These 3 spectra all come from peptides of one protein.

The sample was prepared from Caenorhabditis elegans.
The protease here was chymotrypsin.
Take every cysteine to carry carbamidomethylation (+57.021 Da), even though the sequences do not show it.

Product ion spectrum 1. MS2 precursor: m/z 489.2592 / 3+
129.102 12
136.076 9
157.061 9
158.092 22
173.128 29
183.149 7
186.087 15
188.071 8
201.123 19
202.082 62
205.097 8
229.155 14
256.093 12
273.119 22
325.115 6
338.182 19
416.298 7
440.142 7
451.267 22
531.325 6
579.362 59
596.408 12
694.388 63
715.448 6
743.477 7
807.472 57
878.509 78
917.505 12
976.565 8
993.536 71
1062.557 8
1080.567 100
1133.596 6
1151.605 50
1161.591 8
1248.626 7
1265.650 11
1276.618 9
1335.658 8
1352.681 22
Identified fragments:
y2 +RY	338.182
y3 +I	451.267
y4 +K	579.362
y5 +D	694.388
y6 +L	807.472
y7 +A	878.509
y8 +D	993.536
y9 +S	1080.567
y10 +A	1151.605
y11 +N	1265.650
y12 +S	1352.681
b2 +IS	201.123
y9-H2O	1062.557
y10-H2O	1133.596
y11-NH3	1248.626
y12-NH3	1335.658
a2	173.128
internal NA-CO	158.092
internal NA	186.087
internal SN	202.082
internal SNA	273.119
Y immonium	136.076
Best hit: ISNASDALDKIRY (secure, 99%)

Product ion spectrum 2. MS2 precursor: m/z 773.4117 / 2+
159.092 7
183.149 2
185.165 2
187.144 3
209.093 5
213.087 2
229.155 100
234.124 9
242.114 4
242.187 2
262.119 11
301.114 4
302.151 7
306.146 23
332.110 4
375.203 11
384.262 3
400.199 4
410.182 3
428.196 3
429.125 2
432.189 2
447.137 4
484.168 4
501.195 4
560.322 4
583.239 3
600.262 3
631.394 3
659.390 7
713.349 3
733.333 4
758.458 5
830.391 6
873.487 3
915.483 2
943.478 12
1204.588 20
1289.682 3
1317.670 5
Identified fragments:
y2 +PL	229.155
b2 +NF	262.119
b3 +I	375.203
b5 +KG	560.322
b6 +V	659.390
b7 +V	758.458
b8 +D	873.487
b11 +SED	1204.588
b12 +L	1317.670
a2	234.124
a6	631.394
a12	1289.682
internal IK	242.187
internal DSE	332.110
internal KGVV	384.262
internal DSED	447.137
Best hit: NFIKGVVDSEDLPL (secure, 99%)

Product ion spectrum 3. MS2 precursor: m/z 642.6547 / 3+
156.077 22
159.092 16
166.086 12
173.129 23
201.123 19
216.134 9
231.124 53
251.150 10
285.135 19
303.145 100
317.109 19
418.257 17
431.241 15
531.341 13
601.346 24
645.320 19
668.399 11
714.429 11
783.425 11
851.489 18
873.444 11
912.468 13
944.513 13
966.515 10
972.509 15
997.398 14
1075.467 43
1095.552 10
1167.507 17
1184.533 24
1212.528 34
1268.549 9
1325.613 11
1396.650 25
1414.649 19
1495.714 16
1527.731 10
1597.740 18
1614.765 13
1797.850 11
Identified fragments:
y1 +F	166.086
y2 +H	303.145
y3 +K	431.241
y5 +AV	601.346
y6 +L	714.429
y7 +H	851.489
y8 +D	966.515
y9 +E	1095.552
y13	1597.740
y15 +SL	1797.850
b2 +KS	216.134
b6	645.320
b9 +WED	1075.467
b10 +H	1212.528
b11 +L	1325.613
b12 +A	1396.650
b13 +V	1495.714
y2-H2O	285.135
a10	1184.533
internal SL-CO	173.129
internal SL	201.123
internal HL	251.150
internal SND	317.109
W immonium	159.092
Best hit: KSLSNDWEDHLAVKHF (secure, 99%)

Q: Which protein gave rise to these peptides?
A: Heat shock protein 90 (hsp-90, Q18688).

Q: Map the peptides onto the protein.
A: ISNASDALDKIRY (37-49), KSLSNDWEDHLAVKHF (285-300), NFIKGVVDSEDLPL (354-367).

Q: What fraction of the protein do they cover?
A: Coverage: 43 of 702 residues, 6%.